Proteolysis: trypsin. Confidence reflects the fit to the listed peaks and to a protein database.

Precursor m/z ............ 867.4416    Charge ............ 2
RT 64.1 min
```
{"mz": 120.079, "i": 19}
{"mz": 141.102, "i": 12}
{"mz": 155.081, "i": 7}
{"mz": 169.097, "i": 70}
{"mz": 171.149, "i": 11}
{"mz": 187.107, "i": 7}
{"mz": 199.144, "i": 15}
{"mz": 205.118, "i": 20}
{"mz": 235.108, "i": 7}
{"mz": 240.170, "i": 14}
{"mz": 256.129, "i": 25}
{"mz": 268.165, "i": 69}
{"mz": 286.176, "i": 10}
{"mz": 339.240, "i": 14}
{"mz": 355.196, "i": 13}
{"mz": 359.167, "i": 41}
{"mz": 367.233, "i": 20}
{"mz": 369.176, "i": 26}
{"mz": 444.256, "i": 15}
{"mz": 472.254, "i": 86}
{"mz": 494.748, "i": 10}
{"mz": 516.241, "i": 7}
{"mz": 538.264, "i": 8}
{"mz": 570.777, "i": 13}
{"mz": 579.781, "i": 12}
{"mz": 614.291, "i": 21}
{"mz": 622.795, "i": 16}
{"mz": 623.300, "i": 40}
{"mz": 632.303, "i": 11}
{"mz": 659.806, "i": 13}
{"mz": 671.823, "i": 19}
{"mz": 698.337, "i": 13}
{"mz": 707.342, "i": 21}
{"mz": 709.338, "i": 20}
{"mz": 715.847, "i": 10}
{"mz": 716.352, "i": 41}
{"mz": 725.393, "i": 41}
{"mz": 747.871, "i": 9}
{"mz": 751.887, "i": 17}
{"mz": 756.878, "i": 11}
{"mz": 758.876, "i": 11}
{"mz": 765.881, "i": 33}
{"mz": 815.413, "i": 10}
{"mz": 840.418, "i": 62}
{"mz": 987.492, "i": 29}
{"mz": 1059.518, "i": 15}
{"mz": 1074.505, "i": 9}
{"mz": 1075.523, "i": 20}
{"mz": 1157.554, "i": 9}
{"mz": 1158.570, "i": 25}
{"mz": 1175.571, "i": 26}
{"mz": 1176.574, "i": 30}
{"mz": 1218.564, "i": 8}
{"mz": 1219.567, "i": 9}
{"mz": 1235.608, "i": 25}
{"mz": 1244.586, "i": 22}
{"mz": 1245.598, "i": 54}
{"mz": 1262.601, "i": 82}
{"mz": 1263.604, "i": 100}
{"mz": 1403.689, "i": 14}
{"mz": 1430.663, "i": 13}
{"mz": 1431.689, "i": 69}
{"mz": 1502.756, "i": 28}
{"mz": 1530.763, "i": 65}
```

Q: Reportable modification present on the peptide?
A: No, nothing to report.

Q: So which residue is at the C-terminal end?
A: S, that is, serine.

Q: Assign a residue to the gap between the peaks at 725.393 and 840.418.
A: The observed gap, 115.025, agrees with the residue mass of aspartate (D), 115.027.

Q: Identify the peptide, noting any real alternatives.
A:
#1 SDRIPGVDFSTSPAVVS - confident, 99%

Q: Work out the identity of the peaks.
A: 205.118 = y2; 359.167 = b3; 472.254 = b4; 725.393 = b7; 840.418 = b8; 987.492 = b9; 1175.571 = b11; 1262.601 = b12; 715.847 = b14²⁺; 187.107 = y2-H2O; 286.176 = y3-H2O; 815.413 = y16-NH3²⁺; 1157.554 = b11-H2O; 579.781 = b11-NH3²⁺; 1244.586 = b12-H2O; 622.795 = b12-H2O²⁺; 671.823 = b13-NH3²⁺; 707.342 = b14-NH3²⁺; 756.878 = b15-NH3²⁺; 444.256 = a4; 141.102 = internal PA-CO; 155.081 = internal PG; 169.097 = internal PA; 171.149 = internal VV-CO; 199.144 = internal VV; 235.108 = internal FS; 256.129 = internal SPA; 268.165 = internal IPG; 355.196 = internal SPAV; 367.233 = internal IPGV; 369.176 = internal PGVD; 516.241 = internal PGVDF; 120.079 = imm(F); 1176.574 = b11 13C; 1263.604 = b12 13C

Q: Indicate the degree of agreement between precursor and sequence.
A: Expected m/z 867.4389; deviation +3.2 ppm.

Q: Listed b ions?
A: b3, b4, b7, b8, b9, b11, b12 and b14.

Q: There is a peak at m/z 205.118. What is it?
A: That's y2 at m/z 205.118, in other words the last 2 residues (VS), charge 1+.